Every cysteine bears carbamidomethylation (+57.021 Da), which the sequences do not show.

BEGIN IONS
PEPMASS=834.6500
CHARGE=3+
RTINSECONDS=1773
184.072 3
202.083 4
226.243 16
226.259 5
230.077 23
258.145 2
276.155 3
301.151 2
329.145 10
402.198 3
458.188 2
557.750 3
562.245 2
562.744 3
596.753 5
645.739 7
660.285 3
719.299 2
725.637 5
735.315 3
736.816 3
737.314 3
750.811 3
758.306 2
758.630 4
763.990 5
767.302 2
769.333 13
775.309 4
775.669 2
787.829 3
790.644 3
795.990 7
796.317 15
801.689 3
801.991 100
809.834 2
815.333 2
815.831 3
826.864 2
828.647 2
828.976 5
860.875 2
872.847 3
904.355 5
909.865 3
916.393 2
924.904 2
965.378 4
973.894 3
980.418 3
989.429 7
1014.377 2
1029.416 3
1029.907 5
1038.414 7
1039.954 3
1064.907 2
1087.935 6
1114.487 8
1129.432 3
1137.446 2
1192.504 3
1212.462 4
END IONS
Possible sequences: {"NDVEQDEHRS[+79.9663]PIEDEEGS[+79.9663]EK": 0.99}
Mods: phosphorylation on S10 and phosphorylation on S18; Chemical formula: C93H146N28O49P2; Theoretical neutral mass: 2500.9269 Da; Error: +0.5 ppm; Matched intensity: 65%; Backbone bonds with an ion: 9 of 19; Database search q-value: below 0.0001; Residues whose order the peaks leave open: N1-D2, Q5-R9, P11-I12, E15-S18, E19-K20
Peak labels:
a2 202.083
b2 230.077
y2-H2O 258.145
y2 276.155
a3 301.151
b3 329.145
y4-H3PO4 402.198
b4 458.188
y10-H3PO4 2+ 557.750
b9 2+ 562.245
b9 2+ M+1 562.744
b10-H3PO4 2+ 596.753
b10 2+ 645.739
y6-H3PO4 660.285
y12-H3PO4 2+ 719.299
b12 2+ 750.811
y7-H3PO4 775.309
y13-H3PO4 2+ 787.829
parent-H3PO4 3+ 801.991
b13 2+ 815.333
b13 2+ M+1 815.831
parent-H2O 3+ 828.647
parent-NH3 3+ 828.976
b14 2+ 872.847
y8-H3PO4 904.355
y15-H3PO4 2+ 909.865
y16-H3PO4 2+ 973.894
y16-NH3 2+ 1014.377
y17-H3PO4 2+ 1038.414
b18-H3PO4 2+ 1064.907
y18-H3PO4 2+ 1087.935
y10-H3PO4 1114.487
b19-H3PO4 2+ 1129.432
b10-H3PO4 1192.504
y10 1212.462

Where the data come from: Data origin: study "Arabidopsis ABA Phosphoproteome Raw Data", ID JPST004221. The sample derives from Arabidopsis thaliana. The sample: strain: Col-0; genotype: wild type; material: root; treatment: abscisic acid (ABA); dose: 50 µM; time: 0 min; extract: phosphopeptide enrichment (HAMMOC). Digestion of the proteins employed trypsin. Acquisition: HCD on Q Exactive.